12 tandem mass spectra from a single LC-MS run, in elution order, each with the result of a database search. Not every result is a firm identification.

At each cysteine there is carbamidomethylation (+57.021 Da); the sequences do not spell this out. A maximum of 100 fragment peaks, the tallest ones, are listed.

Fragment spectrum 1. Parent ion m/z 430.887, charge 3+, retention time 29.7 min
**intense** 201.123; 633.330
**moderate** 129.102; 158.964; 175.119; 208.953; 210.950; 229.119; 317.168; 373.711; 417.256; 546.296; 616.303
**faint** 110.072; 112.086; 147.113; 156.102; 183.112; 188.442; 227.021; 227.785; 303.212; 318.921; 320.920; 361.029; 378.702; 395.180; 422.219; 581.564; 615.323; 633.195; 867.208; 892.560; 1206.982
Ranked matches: unidentified

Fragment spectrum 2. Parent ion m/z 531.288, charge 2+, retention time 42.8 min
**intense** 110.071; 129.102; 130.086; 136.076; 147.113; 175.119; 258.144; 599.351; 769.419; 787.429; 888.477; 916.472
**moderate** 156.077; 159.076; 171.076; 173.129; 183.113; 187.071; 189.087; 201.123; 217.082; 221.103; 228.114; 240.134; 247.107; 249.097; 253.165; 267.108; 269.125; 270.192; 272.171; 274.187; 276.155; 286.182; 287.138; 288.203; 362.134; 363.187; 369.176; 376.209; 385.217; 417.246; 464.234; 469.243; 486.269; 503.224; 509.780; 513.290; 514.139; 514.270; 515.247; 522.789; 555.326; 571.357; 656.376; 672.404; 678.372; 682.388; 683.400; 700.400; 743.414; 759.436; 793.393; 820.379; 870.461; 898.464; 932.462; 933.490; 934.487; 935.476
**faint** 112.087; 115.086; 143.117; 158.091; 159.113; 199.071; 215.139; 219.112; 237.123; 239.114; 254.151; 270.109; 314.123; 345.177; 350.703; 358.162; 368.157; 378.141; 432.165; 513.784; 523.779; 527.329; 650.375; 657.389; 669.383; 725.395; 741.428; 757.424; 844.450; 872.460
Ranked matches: no confident match

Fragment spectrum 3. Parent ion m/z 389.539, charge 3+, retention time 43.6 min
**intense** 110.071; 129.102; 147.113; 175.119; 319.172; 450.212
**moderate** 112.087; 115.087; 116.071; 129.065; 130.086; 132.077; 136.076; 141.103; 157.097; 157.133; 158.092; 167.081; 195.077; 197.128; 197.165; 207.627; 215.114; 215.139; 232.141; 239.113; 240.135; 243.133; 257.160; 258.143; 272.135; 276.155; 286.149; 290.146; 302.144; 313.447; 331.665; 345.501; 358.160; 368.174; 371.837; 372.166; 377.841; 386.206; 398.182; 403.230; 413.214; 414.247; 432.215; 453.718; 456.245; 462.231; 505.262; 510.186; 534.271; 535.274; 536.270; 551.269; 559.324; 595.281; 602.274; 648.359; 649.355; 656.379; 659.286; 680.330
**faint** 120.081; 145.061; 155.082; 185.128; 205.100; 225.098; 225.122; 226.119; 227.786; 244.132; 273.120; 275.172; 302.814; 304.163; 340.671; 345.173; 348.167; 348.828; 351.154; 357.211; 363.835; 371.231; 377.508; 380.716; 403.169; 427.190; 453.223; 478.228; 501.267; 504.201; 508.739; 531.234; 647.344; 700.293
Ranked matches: unassigned

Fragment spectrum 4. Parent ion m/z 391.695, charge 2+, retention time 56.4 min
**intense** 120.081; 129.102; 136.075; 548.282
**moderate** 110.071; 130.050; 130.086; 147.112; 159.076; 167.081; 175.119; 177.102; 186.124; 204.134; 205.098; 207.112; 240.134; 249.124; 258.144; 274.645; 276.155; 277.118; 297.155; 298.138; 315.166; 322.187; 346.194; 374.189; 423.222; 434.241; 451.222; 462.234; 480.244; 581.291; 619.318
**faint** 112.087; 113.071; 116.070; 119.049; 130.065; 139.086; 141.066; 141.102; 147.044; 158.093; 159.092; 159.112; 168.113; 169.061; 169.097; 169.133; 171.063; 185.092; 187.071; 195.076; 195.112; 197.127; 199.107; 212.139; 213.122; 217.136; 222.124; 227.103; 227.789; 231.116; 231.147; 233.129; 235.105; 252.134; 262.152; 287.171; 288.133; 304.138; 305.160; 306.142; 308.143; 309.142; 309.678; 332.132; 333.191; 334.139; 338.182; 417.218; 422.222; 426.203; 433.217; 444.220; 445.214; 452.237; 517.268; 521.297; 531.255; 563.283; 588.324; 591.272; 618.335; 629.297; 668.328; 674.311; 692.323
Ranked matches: no peptide assigned
A peptide near this m/z would explain some peaks: KGEFETGFEK (3+), giving y1 (147.112), b2 (186.124), y2 (276.155), b3 (315.166), y3 (423.222), b4 (462.234), y4 (480.244), y5 (581.291), b6 (692.323)

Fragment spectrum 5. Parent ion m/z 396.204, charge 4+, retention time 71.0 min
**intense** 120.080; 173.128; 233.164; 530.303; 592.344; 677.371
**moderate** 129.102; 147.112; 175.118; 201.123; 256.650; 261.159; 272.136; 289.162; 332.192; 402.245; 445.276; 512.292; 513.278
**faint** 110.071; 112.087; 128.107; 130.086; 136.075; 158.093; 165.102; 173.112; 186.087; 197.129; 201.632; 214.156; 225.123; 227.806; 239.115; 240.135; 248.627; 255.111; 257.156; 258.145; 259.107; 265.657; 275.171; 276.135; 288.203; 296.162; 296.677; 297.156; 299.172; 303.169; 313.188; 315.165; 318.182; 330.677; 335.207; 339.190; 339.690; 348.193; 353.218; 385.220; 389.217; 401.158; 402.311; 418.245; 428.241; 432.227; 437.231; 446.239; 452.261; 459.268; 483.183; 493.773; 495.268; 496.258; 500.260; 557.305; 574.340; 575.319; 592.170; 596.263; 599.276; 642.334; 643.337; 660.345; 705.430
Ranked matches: none found

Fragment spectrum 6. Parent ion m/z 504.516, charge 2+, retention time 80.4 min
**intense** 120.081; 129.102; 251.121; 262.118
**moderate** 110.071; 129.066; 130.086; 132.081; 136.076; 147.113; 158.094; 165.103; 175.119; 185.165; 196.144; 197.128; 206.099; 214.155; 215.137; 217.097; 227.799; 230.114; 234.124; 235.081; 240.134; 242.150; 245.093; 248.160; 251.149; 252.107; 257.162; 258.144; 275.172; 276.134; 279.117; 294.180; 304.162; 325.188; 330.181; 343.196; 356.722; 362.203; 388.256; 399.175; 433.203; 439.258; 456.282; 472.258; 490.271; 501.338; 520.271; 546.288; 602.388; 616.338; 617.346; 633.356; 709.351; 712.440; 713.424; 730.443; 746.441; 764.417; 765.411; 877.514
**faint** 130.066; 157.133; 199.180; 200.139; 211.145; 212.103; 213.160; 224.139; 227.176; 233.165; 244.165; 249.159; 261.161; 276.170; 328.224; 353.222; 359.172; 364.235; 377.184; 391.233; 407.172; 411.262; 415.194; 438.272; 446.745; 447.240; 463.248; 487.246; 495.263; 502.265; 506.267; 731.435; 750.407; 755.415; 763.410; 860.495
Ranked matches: unidentified
A peptide near this m/z would explain some peaks: MFQTLIQK (2+), giving y1 (147.113), y2 (275.172), b2 (279.117), y3 (388.256), b3 (407.172), y4 (501.338), y5 (602.388), y6 (730.443), y7 (877.514)

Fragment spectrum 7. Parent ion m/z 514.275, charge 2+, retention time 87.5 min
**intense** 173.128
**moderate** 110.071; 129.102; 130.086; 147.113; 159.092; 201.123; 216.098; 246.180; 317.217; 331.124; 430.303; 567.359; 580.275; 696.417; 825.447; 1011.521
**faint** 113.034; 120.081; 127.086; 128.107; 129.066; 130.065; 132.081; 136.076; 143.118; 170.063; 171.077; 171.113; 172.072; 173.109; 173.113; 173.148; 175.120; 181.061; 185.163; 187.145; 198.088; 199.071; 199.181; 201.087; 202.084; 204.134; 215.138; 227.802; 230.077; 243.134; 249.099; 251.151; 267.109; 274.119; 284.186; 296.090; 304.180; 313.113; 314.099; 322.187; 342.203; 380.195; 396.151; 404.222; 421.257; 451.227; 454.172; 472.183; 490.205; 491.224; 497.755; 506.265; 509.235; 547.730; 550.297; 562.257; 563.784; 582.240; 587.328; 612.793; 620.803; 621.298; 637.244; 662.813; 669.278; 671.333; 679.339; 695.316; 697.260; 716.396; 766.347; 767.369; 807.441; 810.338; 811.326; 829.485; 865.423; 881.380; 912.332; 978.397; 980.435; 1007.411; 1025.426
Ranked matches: no reliable match
A peptide near this m/z would explain some peaks: SLTNDWEEHLAVK (3+), giving y1 (147.113), b2 (201.123), y2 (246.180), y3 (317.217), y4 (430.303), y5 (567.359), y7 (825.447), y8 (1011.521)

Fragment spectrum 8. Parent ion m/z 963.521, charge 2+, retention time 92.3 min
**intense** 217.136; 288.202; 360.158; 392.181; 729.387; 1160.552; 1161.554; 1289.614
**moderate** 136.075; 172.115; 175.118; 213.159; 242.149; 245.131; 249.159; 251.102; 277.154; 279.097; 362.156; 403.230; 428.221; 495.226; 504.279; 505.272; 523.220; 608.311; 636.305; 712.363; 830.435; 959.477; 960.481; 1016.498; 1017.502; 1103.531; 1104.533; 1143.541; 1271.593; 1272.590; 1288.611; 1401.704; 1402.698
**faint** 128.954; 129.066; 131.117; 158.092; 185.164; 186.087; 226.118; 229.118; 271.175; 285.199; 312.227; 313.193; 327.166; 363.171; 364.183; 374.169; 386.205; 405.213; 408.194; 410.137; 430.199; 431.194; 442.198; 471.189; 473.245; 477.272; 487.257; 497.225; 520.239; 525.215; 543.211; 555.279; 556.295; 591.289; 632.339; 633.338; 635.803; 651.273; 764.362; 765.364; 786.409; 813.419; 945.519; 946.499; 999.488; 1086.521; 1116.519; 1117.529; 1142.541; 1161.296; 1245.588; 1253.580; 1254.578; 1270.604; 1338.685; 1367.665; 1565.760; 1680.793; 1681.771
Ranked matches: no peptide assigned
A peptide near this m/z would explain some peaks: MLDYLQGSGETPQTDIR (2+), giving y1 (175.118), b2 (245.131), y2 (288.202), b3 (360.158), y3 (403.230), y4 (504.279), b4 (523.220), y5 (632.339), b5 (636.305), y6 (729.387), b6 (764.362), y7 (830.435), y8 (959.477), y9 (1016.498), y10 (1103.531), y11 (1160.552), y12 (1288.611), y13 (1401.704)

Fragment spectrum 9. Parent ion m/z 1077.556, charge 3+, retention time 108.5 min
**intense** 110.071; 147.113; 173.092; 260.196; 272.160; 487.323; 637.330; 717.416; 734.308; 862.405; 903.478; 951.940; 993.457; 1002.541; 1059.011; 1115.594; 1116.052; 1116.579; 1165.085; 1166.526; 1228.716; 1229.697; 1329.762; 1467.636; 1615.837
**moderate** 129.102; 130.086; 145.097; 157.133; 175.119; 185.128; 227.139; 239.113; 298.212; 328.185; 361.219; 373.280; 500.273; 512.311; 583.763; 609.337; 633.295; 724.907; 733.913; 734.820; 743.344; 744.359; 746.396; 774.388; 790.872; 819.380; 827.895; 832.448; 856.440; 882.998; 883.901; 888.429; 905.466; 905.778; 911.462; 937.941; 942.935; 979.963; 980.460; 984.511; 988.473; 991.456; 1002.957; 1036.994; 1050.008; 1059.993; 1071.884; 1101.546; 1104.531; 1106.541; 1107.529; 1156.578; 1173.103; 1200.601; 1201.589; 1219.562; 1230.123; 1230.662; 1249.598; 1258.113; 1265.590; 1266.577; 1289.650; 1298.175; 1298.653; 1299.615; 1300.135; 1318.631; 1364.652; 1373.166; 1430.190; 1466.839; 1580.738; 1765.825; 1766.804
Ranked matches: none found
A peptide near this m/z would explain some peaks: TAVIDHHNYDVSDLGQHTLIVADTENLLK (3+), giving y1 (147.113), b2 (173.092), y2 (260.196), b3 (272.160), y3 (373.280), y4 (487.323), b5 (500.273), b6 (637.330), y6 (717.416), b7 (774.388), b8 (888.429), y8 (903.478), y9 (1002.541), b10 (1166.526), y11 (1228.716), b11 (1265.590), y12 (1329.762), b14 (1580.738), b16 (1765.825)

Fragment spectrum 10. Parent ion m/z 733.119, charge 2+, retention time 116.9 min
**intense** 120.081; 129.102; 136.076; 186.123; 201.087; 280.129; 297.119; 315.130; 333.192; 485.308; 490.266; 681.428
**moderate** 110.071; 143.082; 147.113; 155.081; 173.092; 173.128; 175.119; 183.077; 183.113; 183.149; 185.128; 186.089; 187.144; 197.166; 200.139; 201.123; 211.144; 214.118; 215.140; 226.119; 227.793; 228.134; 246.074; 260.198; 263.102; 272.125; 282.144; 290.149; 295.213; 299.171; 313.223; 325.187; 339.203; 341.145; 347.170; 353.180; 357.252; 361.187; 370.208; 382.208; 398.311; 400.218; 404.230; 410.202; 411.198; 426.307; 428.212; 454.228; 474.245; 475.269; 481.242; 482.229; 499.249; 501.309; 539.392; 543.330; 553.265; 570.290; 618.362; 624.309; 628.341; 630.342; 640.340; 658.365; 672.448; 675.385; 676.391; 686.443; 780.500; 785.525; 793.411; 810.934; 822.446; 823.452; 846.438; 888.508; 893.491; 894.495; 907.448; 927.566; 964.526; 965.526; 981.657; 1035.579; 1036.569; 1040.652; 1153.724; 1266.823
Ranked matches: unassigned
A peptide near this m/z would explain some peaks: KAIIIFVPVPQLK (2+), giving y1 (147.113), b2 (200.139), y2 (260.198), b3 (313.223), b4 (426.307), y4 (485.308), b5 (539.392), y6 (681.428), y7 (780.500), b7 (785.525), y8 (927.566), y9 (1040.652), y11 (1266.823)

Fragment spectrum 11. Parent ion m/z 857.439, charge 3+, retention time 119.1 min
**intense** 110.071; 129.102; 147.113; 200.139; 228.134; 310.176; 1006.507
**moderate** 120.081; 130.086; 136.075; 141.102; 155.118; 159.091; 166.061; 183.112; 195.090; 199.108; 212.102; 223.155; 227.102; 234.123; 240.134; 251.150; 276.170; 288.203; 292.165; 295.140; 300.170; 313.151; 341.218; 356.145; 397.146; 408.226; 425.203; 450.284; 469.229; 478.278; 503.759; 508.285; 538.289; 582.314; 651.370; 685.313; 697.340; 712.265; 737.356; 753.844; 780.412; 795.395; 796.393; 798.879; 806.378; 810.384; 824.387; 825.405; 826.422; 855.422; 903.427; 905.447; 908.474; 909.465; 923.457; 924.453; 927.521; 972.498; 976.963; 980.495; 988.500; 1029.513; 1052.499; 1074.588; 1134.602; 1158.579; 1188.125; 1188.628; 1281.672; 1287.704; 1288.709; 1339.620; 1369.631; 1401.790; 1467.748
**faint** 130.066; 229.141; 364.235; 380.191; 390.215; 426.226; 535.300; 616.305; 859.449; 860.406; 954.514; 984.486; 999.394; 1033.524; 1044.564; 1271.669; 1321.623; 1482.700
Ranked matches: not identified
A peptide near this m/z would explain some peaks: NIIHGSDSVESAEKEIHLWFKPEELIDYK (4+), giving y1 (147.113), b2 (228.134), y2 (310.176), b3 (341.218), y3 (425.203), b4 (478.278), b5 (535.300), y4 (538.289), y5 (651.370), b7 (737.356), y6 (780.412), b8 (824.387), b9 (923.457), y8 (1006.507), b10 (1052.499), y9 (1134.602), y10 (1281.672), b13 (1339.620), y11 (1467.748)

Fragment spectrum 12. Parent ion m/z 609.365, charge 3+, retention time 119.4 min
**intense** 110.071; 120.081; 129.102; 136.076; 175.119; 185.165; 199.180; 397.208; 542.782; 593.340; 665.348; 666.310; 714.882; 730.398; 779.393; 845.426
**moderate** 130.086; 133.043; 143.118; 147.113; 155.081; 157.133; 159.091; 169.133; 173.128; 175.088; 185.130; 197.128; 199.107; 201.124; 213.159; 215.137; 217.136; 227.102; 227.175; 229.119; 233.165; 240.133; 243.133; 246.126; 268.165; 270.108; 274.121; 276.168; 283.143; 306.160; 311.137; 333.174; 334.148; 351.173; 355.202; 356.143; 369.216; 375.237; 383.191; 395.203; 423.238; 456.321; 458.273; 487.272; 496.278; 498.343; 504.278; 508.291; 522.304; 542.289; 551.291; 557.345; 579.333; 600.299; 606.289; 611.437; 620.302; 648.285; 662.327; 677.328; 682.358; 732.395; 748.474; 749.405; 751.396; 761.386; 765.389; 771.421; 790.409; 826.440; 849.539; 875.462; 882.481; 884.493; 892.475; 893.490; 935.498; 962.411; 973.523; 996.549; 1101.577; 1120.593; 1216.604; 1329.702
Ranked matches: {"VNHVGPFLLTHLLLPR": "35%", "anything else": "65%"}
Fragment matches: imm. H (110.071), imm. F (120.081), y1 (175.119), b3-18 (333.174), b3-17 (334.148), b3 (351.173), y4 (498.343), y6 (748.474), b7 (751.396), y7 (849.539)

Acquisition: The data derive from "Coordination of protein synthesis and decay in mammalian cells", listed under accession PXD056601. The sample under study is from Mus musculus. Cleaved with trypsin. Recorded with HCD fragmentation (instrument: Orbitrap Exploris 480).